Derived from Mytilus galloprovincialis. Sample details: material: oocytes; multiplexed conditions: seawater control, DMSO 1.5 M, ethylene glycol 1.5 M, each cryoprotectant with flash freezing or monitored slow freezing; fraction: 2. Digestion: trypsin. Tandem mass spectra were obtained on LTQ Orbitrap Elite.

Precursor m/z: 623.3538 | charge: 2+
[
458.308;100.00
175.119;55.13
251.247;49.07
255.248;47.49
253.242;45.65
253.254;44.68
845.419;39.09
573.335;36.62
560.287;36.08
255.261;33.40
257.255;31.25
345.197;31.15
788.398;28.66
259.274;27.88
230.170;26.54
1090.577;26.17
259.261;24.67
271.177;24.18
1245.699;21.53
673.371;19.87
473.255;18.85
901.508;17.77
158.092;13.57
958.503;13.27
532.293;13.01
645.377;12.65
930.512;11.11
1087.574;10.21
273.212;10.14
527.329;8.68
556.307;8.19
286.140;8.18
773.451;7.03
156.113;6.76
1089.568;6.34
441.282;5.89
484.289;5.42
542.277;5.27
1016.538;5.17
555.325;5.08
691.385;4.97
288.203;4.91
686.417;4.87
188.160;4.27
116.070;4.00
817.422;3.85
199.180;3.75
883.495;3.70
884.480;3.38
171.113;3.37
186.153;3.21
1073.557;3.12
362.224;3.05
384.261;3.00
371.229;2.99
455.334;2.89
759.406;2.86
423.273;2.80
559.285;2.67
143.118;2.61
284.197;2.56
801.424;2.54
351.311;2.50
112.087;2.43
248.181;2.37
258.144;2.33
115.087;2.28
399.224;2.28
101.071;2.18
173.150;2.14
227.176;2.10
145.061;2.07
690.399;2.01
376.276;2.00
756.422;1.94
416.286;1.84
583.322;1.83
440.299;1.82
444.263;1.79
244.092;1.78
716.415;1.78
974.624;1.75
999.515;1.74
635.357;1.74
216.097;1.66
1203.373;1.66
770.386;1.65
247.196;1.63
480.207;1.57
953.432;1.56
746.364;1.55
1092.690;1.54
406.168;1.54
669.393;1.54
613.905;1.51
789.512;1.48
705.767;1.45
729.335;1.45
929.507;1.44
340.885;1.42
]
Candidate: (tmt)-DQSIN(deam)GLLR
ID confidence: high, 99%
Modified residues: a TMT 6/10/11-plex tag on the N-terminus and deamidation on N5
Calculated monoisotopic mass: 1244.6928 Da
Bond coverage: 8 of 8
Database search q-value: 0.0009
Source protein: FAM20 C-terminal domain-containing protein (MGAL_10B039958, A0A8B6DT47)
Observed mass: 1244.693 Da
Peak identities:
175.119,y1 +R
288.203,y2 +L
458.308,y4 +GL
573.335,y5 +N(deam)
686.417,y6 +I
773.451,y7 +S
901.508,y8 +Q
345.197,b1 +(tmt)-D
473.255,b2 +Q
560.287,b3 +S
673.371,b4 +I
788.398,b5 +N(deam)
845.419,b6 +G
958.503,b7 +L
158.092,y1-NH3
271.177,y2-NH3
384.261,y3-NH3
440.299,y4-H2O
441.282,y4-NH3
556.307,y5-NH3
669.393,y6-NH3
756.422,y7-NH3
883.495,y8-H2O
884.480,y8-NH3
542.277,b3-H2O
770.386,b5-H2O
532.293,a3
645.377,a4
817.422,a6
930.512,a7
1245.699,precursor
143.118,int. GL-CO
171.113,int. GL
199.180,int. LL-CO
216.097,int. QS
227.176,int. LL
284.197,int. GLL
286.140,int. IN(deam)G
399.224,int. IN(deam)GL
101.071,imm Q
112.087,imm R-NH3
230.170,intact tag